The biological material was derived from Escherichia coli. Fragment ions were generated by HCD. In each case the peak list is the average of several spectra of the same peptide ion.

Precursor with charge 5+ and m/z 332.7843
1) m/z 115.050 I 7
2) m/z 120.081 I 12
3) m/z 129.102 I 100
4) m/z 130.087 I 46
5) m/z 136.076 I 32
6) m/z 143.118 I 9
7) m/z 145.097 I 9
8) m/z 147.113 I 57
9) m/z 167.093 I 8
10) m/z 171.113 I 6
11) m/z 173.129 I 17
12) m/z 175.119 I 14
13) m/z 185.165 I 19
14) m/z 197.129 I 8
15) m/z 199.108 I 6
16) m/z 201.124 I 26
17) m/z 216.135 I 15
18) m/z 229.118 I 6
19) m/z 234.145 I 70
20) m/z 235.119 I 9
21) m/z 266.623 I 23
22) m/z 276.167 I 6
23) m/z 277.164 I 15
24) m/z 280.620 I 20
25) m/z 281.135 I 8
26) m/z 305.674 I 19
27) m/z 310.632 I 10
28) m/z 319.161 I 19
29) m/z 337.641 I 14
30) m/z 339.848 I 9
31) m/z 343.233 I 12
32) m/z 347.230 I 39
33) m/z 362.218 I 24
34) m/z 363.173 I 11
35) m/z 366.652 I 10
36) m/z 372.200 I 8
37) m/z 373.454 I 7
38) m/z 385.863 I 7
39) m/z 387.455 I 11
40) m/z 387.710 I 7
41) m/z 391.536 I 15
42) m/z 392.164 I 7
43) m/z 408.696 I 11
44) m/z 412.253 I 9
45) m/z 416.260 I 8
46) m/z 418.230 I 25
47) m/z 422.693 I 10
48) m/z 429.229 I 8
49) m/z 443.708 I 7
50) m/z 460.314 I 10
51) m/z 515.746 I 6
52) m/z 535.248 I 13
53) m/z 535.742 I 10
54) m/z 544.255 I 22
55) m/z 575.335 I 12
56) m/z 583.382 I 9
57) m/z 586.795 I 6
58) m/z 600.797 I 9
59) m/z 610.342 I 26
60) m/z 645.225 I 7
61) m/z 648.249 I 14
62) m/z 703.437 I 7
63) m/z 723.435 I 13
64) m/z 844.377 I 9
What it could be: {"LGGGHGGHNGLKDIISK": "very strong, 99%"}
Mods: none
Formula: C71H118N24O22
Share of listed intensity explained: 40%
Cleavages seen: 8 of 16
Labelled peaks: 147.113 [y1 +K]; 234.145 [y2 +S]; 347.230 [y3 +I]; 460.314 [y4 +I]; 575.335 [y5 +D]; 703.437 [y6 +K]; 171.113 [b2 +LG]; 844.377 [b10]; 422.693 [b10++]; 600.797 [b13++ +LKD]; 129.102 [y1-H2O]; 130.087 [y1-NH3]; 216.135 [y2-H2O]; 143.118 [a2]; 429.229 [DIIS internal]